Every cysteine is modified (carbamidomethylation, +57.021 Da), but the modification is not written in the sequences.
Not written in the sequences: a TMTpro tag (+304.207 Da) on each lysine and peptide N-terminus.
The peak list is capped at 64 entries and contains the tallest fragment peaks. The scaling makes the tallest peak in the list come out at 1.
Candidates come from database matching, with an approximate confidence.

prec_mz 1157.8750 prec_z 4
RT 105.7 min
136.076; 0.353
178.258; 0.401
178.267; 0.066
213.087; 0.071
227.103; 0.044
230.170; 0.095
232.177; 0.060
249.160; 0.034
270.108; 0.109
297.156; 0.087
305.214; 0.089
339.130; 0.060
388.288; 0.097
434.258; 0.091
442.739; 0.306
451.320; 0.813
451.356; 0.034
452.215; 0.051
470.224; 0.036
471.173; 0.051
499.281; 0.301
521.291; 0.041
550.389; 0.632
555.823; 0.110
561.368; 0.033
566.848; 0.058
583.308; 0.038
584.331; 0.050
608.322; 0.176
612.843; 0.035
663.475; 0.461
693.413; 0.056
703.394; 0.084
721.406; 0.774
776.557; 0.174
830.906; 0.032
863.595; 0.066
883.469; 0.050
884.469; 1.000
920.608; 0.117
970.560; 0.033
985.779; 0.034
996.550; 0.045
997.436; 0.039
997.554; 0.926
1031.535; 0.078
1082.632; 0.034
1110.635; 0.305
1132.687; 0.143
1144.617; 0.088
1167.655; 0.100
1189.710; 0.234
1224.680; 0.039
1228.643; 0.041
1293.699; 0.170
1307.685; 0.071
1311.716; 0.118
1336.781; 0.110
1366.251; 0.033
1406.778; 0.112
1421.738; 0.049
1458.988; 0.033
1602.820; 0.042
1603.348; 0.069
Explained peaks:
- 136.076: immonium Y
- 213.087: internal PD
- 227.103: internal PE
- 270.108: internal GPD
- 305.214: intact tag
- 434.258: b1
- 451.320: y1
- 470.224: internal PDGSL
- 471.173: internal PEED
- 521.291: b2
- 550.389: y2
- 561.368: internal AGK
- 566.848: y8^2+
- 583.308: internal PDGSLL
- 608.322: b3
- 663.475: y3
- 693.413: a4
- 703.394: b4-H2O
- 721.406: b4
- 776.557: y4
- 863.595: y5
- 883.469: y14-H2O^2+
- 884.469: b5
- 920.608: y6
- 997.554: b6
- 1110.635: b7
- 1132.687: y8
- 1167.655: b8
- 1189.710: y9
- 1224.680: b9
- 1293.699: b10-H2O
- 1311.716: b10
- 1336.781: y10
- 1366.251: b20^2+
- 1406.778: b11-H2O
Leading candidate: ESSIYLIGGSIPEEDAGKLYNTCSVFGPDGSLLVK
Match confidence: 99%
Next best: none
Modifications: only the fixed ones
Explained intensity: 76%
Backbone bonds with an ion: 20 of 34
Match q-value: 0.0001

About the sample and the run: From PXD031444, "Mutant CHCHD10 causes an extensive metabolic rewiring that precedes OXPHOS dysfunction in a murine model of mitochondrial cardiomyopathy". The sample is from Mus musculus. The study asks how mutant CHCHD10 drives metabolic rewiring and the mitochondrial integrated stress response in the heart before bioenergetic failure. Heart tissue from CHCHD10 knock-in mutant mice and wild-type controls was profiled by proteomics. Experimental condition: material: heart. The protease used was trypsin. Setup: Orbitrap Fusion Lumos, HCD.